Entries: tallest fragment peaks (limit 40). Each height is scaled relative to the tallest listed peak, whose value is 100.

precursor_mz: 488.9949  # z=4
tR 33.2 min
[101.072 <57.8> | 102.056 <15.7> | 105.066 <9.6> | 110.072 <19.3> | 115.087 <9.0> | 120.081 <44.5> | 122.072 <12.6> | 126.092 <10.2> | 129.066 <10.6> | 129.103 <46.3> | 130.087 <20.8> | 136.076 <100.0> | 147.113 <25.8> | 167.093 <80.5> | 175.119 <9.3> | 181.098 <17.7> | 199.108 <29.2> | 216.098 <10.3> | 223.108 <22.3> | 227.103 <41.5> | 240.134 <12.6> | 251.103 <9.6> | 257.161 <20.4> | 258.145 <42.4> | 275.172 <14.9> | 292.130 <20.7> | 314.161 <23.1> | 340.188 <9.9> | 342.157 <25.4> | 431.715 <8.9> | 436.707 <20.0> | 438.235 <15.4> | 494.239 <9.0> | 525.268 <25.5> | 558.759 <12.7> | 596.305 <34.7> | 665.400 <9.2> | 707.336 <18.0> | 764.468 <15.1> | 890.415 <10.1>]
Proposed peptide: (cam)-HFGKDFTPELQASYQK
Probability: 45%
Alternatives: H(cam)FGKDFTPELQASYQK [25%]
Neutral mass: 1951.950 Da
Fragment ions, taking the likeliest candidate:
ion	m/z
immonium Q	101.07
immonium E	102.06
immonium H	110.07
immonium F	120.08
y1-H2O+	129.10
y1-NH3+	130.09
immonium Y	136.08
y1+	147.11
a1+	167.09
internal TP-H2O	181.10
internal TP	199.11
internal SY-CO	223.11
internal PE	227.10
internal SY	251.10
y2-H2O+	257.16
y2-NH3+	258.15
y2+	275.17
internal YQ	292.13
a2+	314.16
internal PEL	340.19
b2+	342.16
b7-H2O++	436.71
y3+	438.24
b8++	494.24
y4+	525.27
b9++	558.76
y5+	596.31
y6-NH3+	707.34
b7+	890.42

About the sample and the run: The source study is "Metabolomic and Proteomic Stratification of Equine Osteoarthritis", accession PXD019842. The sample is from Equus caballus. Conditions of this sample: material: synovial fluid; extract: native (no depletion). For digestion, trypsin was used. The data come from Q Exactive.